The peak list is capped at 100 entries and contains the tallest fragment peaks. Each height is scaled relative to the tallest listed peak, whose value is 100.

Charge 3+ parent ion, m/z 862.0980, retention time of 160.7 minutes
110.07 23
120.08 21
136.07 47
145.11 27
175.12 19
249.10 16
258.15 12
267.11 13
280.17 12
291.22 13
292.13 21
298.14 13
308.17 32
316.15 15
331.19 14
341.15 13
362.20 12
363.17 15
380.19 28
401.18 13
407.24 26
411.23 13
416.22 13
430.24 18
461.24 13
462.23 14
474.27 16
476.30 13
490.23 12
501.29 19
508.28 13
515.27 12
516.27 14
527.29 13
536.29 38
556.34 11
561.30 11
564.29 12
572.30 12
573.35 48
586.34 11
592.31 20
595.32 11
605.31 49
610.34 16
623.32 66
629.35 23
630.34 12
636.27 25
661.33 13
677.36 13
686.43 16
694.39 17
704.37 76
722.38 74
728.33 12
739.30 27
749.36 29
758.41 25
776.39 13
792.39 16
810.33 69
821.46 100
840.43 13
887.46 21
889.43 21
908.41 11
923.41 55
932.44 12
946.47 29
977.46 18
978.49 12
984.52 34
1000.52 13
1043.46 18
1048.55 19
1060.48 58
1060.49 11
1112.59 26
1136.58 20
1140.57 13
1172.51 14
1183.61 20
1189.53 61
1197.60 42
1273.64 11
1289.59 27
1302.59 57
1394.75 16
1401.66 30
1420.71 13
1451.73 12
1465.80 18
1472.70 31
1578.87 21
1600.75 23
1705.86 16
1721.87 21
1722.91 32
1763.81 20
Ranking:
* (itraq4)-YVESVVYQAVIEHLAC(mmts)EQSAR (99%)
Modified residues: an iTRAQ 4-plex tag on the N-terminus and methylthio (MMTS) blocking on C16
Mass error: +5.4 ppm
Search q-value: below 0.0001
Organism: Acidithiobacillus ferrooxidans
Precursor neutral mass: 2583.272 Da
Assignments: y1 175.12 | y4 461.24 | y7 810.33 | y8 923.41 | y9 1060.48 | y10 1189.53 | y11 1302.59 | y12 1401.66 | y13 1472.70 | y14 1600.75 | y15 1763.81 | b1 308.17 | b2 407.24 | b3 536.29 | b4 623.32 | b5 722.38 | b6 821.46 | b7 984.52 | b8 1112.59 | b9 1183.61 | y9-NH3 1043.46 | y13-NH3++ 728.33 | b4-H2O 605.31 | b5-H2O 704.37 | a3 508.28 | a4 595.32 | a5 694.39 | int. YQ 292.13 | int. VES-H2O 298.14 | int. VES 316.15 | int. YQA 363.17 | int. VYQA 462.23 | imm(H) 110.07 | imm(Y) 136.07 | tag ion 145.11

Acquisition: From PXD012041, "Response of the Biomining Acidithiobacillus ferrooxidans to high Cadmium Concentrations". The biological source of the sample is Acidithiobacillus ferrooxidans ATCC 53993. The sample: strain: ATCC 53993; material: cells; itraq mix: control (114), adapted to 100 mM CdSO4 (115), 60 min shock in 75 mM CdSO4 (116). Digestion of the proteins employed trypsin. Instrument: TripleTOF 5600.